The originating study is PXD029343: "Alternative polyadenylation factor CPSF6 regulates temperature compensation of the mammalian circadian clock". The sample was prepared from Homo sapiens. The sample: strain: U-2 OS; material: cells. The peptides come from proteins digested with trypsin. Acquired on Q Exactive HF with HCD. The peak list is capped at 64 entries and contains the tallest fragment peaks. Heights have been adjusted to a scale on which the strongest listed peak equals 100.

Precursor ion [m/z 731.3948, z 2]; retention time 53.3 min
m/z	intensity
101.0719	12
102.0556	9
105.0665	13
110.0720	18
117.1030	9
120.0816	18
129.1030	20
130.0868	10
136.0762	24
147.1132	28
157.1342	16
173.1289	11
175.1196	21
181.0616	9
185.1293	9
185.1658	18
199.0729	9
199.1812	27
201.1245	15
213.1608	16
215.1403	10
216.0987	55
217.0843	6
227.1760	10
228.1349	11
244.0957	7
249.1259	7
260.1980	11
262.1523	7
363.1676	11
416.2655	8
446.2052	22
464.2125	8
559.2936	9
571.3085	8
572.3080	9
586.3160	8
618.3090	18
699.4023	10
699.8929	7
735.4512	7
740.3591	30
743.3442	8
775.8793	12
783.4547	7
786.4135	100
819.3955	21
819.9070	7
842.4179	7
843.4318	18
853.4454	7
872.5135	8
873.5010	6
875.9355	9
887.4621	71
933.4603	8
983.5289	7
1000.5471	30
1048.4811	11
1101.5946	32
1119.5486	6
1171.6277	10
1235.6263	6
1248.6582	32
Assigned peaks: 101.0719: imm(Q); 102.0556: imm(E); 110.0720: imm(H); 120.0816: imm(F); 129.1030: y1-18; 130.0868: y1-17; 147.1132: y1; 199.1812: a2; 227.1760: b2; 260.1980: y2; 586.3160: y10-64^2+; 618.3090: y10^2+; 735.4512: y6; 872.5135: y7; 1235.6263: y10
Suggested sequence: LISEM[Oxidation]HSFIQIK, very likely, 90%
Modifications: oxidation on M5
Elemental formula: C66H108N16O19S
Calculated monoisotopic mass: 1460.7697 Da
Explained intensity: 21%
Backbone bonds with an ion: 5 of 11
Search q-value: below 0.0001
Observed mass: 1460.775 Da
Likely interfering peptide: SQFTITPGSEQIR (2+, m/z 732.38): 175.1196: y1; 216.0987: b2; 363.1676: b3; 416.2655: y3; 464.2125: b4; 786.4135: y7; 887.4621: y8; 1000.5471: y9; 1101.5946: y10; 1248.6582: y11